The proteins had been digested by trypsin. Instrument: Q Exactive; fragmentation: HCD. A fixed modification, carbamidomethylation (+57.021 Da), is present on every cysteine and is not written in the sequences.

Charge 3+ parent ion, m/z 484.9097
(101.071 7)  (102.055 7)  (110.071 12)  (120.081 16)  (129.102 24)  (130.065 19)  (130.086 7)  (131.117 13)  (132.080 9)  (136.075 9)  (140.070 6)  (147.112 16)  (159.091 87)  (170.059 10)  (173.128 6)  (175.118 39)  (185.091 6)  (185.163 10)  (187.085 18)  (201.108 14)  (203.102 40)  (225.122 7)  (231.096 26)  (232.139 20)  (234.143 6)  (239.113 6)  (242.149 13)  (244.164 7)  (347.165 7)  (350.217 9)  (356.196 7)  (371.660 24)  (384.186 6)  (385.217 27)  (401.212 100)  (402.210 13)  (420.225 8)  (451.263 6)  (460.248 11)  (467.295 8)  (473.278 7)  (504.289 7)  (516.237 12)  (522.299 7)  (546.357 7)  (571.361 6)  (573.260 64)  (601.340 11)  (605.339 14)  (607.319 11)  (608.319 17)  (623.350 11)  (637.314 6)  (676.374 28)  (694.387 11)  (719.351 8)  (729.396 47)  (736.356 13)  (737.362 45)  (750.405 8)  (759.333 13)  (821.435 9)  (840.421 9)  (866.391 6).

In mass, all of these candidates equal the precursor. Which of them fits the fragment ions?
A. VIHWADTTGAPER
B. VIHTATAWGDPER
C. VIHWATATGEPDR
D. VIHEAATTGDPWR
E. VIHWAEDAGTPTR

Best fit: B

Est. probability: 99%
Assigned peaks: Imm-E 102.055; Imm-H 110.071; Imm-W 159.091; y1 175.118; a2 185.163; y3^2 201.108; internal HT 239.113; b3 350.217; y6-NH3^2 371.660; y3-NH3 384.186; y3 401.212; b4 451.263; b5-H2O 504.289; y4 516.237; b5 522.299; y5 573.260; b6-H2O 605.339; b6 623.350; b7-H2O 676.374; b7 694.387; y6 759.333